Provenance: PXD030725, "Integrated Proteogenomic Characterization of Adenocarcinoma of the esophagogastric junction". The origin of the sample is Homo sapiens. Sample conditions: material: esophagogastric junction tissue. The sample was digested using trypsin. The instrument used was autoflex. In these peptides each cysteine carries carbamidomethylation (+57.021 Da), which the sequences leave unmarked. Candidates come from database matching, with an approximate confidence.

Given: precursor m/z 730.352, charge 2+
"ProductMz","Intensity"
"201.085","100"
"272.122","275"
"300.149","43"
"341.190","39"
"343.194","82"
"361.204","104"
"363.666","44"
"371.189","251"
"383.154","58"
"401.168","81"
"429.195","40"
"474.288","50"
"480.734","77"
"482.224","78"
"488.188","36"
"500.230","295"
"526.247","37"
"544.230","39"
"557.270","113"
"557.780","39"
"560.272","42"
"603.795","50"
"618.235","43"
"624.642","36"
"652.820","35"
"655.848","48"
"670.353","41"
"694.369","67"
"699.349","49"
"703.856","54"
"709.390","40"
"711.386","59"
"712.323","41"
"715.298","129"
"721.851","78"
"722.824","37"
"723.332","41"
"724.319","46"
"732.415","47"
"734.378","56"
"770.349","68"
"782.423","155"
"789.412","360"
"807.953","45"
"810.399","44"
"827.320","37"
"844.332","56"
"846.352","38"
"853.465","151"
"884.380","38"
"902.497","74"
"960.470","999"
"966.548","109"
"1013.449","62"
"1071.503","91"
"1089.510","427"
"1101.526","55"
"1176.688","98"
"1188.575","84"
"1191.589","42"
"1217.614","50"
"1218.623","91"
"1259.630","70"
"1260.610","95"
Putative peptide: AEAVEPEEMLDVK (secure, 99%)
PTMs: none
Molecular formula: C62H102N14O24S
Matched intensity: 49%
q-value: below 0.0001
Measured neutral mass: 1458.689 Da
Termini: one end was not made by the enzyme
Order taken from the database: A1-E2, P6-E7, E8-M9, D11-K13
Identified fragments: 960.470: y8+, 1089.510: y9+, 500.230: b5+, 272.122: b3+, 371.189: b4+, 361.204: y3+, 201.085: b2+, 1071.503: y9-H2O+, 1188.575: y10+, 343.194: y3-H2O+, 482.224: b5-H2O+, 480.734: y8++, 1259.630: y11+, 734.378: y6+, 474.288: y4+, 429.195: internal EAVE